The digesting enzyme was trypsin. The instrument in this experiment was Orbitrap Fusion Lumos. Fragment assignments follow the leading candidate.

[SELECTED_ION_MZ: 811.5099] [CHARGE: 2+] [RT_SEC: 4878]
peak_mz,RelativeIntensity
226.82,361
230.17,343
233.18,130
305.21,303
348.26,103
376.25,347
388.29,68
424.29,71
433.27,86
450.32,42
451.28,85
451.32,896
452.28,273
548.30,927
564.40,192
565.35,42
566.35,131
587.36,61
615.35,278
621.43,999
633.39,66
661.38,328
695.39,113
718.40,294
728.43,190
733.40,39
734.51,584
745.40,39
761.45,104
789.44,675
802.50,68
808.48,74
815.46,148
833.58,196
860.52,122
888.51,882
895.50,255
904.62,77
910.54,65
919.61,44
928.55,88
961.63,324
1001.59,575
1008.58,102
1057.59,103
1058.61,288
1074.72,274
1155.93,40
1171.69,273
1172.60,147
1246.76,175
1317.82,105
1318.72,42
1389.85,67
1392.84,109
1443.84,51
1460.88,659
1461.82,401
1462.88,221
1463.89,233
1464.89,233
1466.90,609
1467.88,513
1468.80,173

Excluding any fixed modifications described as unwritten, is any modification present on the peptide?
Yes. To report: a TMTpro tag on the N-terminus and a TMTpro tag on K11.

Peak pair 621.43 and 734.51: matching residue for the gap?
The gap amounts to 113.08; the matching residue is leucine or isoleucine (L/I) at residue mass 113.08.

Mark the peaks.
621.43 -> y3, 548.30 -> b3, 451.32 -> y1, 888.51 -> b7, 789.44 -> b6, 734.51 -> y4, 1001.59 -> b8, 376.25 -> b1, 661.38 -> b4, 961.63 -> y7, 305.21 -> whole tag, 718.40 -> b5, 1058.61 -> b9, 1074.72 -> y8, 833.58 -> y5, 564.40 -> y2, 1246.76 -> y10, 860.52 -> a7, 761.45 -> a6, 348.26 -> a1, 433.27 -> b2, 904.62 -> y6, 802.50 -> precursor-H2O++, 633.39 -> a4

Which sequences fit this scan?
[TMTpro]-AGDIGAVIGLK[TMTpro]
P(correct): 0.99
Probable co-eluting peptide: [TMTpro]-FYLSLEDK[TMTpro] (2+, m/z 811.97): 566.35 -> y2, 615.35 -> b2, 695.39 -> y3, 728.43 -> b3, 808.48 -> y4, 815.46 -> b4, 895.50 -> y5, 928.55 -> b5, 1008.58 -> y6, 1057.59 -> b6